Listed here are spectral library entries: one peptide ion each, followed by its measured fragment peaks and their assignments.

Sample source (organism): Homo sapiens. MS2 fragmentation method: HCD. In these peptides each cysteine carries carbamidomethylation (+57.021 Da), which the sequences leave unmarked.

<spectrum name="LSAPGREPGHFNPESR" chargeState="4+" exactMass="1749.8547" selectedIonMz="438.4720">
<Mz>110.07 120.08 125.11 131.08 155.12 159.08 173.13 175.12 183.11 201.12 244.63 254.15 262.15 272.97 352.18 366.18 391.19 399.74 401.70 431.22 443.71 445.22 456.76 475.24 487.91 488.25 488.57 493.91 496.74 501.78 504.75 511.91 512.25 517.59 517.92 520.75 532.26 540.60 540.93 546.51 546.60 549.93 575.78 598.29 602.29 645.31 665.34 688.82 689.33 691.84 731.35 731.85 740.36 749.36</Mz>
<int>2.8 3.1 1.1 9.0 2.4 5.9 14.9 1.0 7.0 11.9 2.2 5.1 12.4 1.1 5.0 7.0 1.0 2.6 4.2 4.7 2.6 6.5 1.8 2.7 1.8 22.4 6.4 81.4 5.5 2.9 2.0 3.9 4.2 56.4 61.6 5.3 3.1 3.6 6.5 1.3 100.0 11.0 5.1 2.8 12.4 2.4 1.9 2.1 2.5 4.5 2.2 2.2 28.6 10.5</int>
<assignment>"H immonium" "F immonium" "" "int(SA-CO)" "" "int(SA)" "a2" "y1" "b2-H2O" "b2" "y4 2+" "b3-H2O" "y2" "" "" "" "y3" "" "" "" "y7 2+" "" "" "" "" "y4" "" "y13 3+" "" "" "" "" "" "y14 3+" "y14 3+ M+1" "y9 2+" "" "" "" "" "y15 3+" "" "" "" "y5" "" "" "" "" "y12 2+" "y6-H2O" "y13-NH3 2+" "y13 2+" "y6"</assignment>
</spectrum>
P(correct): 99%

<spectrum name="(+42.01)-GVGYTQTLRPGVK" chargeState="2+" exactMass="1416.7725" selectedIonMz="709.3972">
<Mz>101.07 110.07 112.09 119.08 120.08 129.10 130.09 136.08 147.11 155.08 171.11 175.12 192.10 193.10 199.11 221.09 226.16 230.11 237.12 246.18 247.11 253.17 254.15 256.13 265.12 303.20 304.13 308.12 313.15 322.14 331.16 371.24 373.19 391.20 400.26 419.19 499.30 502.23 520.24 539.33 541.35 556.36 600.35 642.40 669.44 731.34 754.50 770.49 853.49 871.50 880.54 881.52 898.55 926.54 955.57 981.58 982.57 990.54 997.58 999.60 1018.53 1162.66 1219.68 1243.68</Mz>
<int>2.9 6.6 2.2 3.8 4.5 15.7 12.9 100.0 18.3 6.4 20.9 4.8 2.0 17.1 30.1 4.6 2.3 8.4 5.1 4.0 2.4 2.1 5.7 85.0 7.0 2.9 5.5 4.6 2.5 6.5 2.3 3.0 2.1 6.4 26.4 9.5 2.7 4.8 6.3 2.6 2.3 10.9 5.6 4.8 15.3 2.1 2.0 31.1 2.6 7.5 4.0 8.8 28.6 2.8 3.0 3.1 4.7 2.7 4.2 47.2 4.9 5.7 4.9 2.7</int>
<assignment>"Q immonium" "" "R-NH3 immonium" "" "" "y1-H2O" "y1-NH3" "Y immonium" "y1" "int(PG)" "a2" "" "" "int(GY-CO)" "b2" "int(GY)" "" "int(TQ)" "int(YT-CO)" "y2" "int(YT-H2O)" "" "int(PGV)" "b3" "int(YT)" "y3" "int(GYT-H2O)" "" "int(TQT-H2O)" "int(GYT)" "int(TQT)" "int(TLR)" "" "a4" "y4" "b4" "int(QTLR)" "b5-H2O" "b5" "y5-NH3" "" "y5" "" "" "y6" "b7-H2O" "" "y7" "" "" "y8-H2O" "y8-NH3" "y8" "" "" "y9-H2O" "y9-NH3" "a9" "" "y9" "b9" "y10" "y11" ""</assignment>
</spectrum>
P(correct): 99%

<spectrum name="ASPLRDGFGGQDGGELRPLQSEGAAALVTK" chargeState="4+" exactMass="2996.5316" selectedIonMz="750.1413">
<Mz>101.07 113.07 120.08 129.10 131.08 136.08 147.11 159.08 183.15 210.03 248.16 279.14 328.67 347.23 409.22 450.74 460.31 464.74 488.25 522.25 531.35 602.38 606.33 606.83 632.32 656.34 661.01 675.03 702.12 706.36 706.62 706.87 710.62 710.87 711.12 720.91 724.87 730.44 746.14 746.38 769.43 777.46 841.96 842.47 844.44 854.73 870.49 877.45 883.46 899.00 900.49 901.45 924.44 928.46 941.50 946.53 947.17 947.99 948.14 954.43 956.51 958.48 1043.48 1086.52</Mz>
<int>14.6 7.1 18.9 28.3 46.3 16.4 14.6 65.0 7.1 12.9 30.1 15.3 13.0 12.5 47.0 13.8 6.8 23.2 20.4 47.3 6.9 17.6 22.2 13.1 12.6 66.4 6.4 6.7 6.2 33.8 39.9 38.1 23.0 43.9 38.4 11.6 6.5 38.5 6.6 12.8 11.0 37.7 12.2 14.1 20.0 6.9 37.1 14.2 7.0 100.0 16.8 16.0 11.2 11.4 25.5 23.1 75.8 6.3 33.0 6.2 88.4 17.0 12.7 12.0</int>
<assignment>"Q immonium" "" "F immonium" "y1-H2O" "a2" "" "y1" "b2" "" "" "y2" "" "" "y3" "" "" "y4" "" "" "" "y5" "y6" "" "" "" "" "" "" "" "" "" "" "y28 4+" "y28 4+ M+1" "y28 4+ M+2" "y14 2+" "" "y8" "" "" "" "y15 2+" "y16 2+" "y9-NH3" "b8" "" "y17 2+" "" "b9-H2O" "y18 2+" "" "b9" "" "" "" "y10" "y28 3+" "y19-NH3 2+" "" "" "y19 2+" "b10" "" "b11"</assignment>
</spectrum>
P(correct): 99%

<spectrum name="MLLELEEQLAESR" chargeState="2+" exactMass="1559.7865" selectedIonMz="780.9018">
<Mz>175.12 189.03 217.14 227.18 243.13 245.13 262.15 356.22 358.22 374.17 391.19 395.04 459.26 462.23 469.24 469.30 485.27 487.26 538.28 572.35 575.32 600.35 609.14 616.30 622.79 649.83 658.84 696.33 703.37 729.39 745.87 746.36 768.44 771.89 772.40 792.39 792.88 801.88 810.39 815.39 832.42 858.43 866.92 867.43 924.45 924.95 943.45 944.44 961.46 973.97 986.49 987.49 1057.52 1074.55 1099.58 1170.60 1185.57 1186.56 1203.59 1244.60 1245.60 1299.66 1300.67 1316.68</Mz>
<int>11.8 4.2 66.4 3.8 31.7 90.6 46.7 19.7 39.0 10.1 53.5 13.1 12.2 62.0 3.7 10.0 3.7 64.3 4.4 8.4 33.7 26.2 7.6 11.5 19.6 8.5 38.0 17.6 37.4 21.3 10.2 10.7 3.8 8.3 26.2 4.4 4.1 3.7 18.1 3.6 70.0 12.0 3.8 9.7 9.6 14.0 3.8 4.0 100.0 3.9 8.6 11.6 8.1 81.9 16.6 15.3 7.0 3.7 67.5 4.0 4.9 4.7 9.0 49.8</int>
<assignment>"y1" "" "a2" "int(LL)" "int(LE)" "b2" "y2" "int(LLE)" "b3" "" "y3" "" "a4" "y4" "b4-H2O" "int(LLEL)" "" "b4" "" "a5" "y5" "b5" "" "" "" "y11-H2O 2+" "y11 2+" "" "y6" "b6" "" "" "" "p-H2O 2+" "p-NH3 2+" "" "" "" "" "y7-NH3" "y7" "b7" "" "" "" "" "y8-H2O" "y8-H2O M+1" "y8" "" "b8" "" "y9-NH3" "y9" "" "b10" "y10-H2O" "y10-NH3" "y10" "" "" "b11" "" "y11"</assignment>
</spectrum>
P(correct): 99%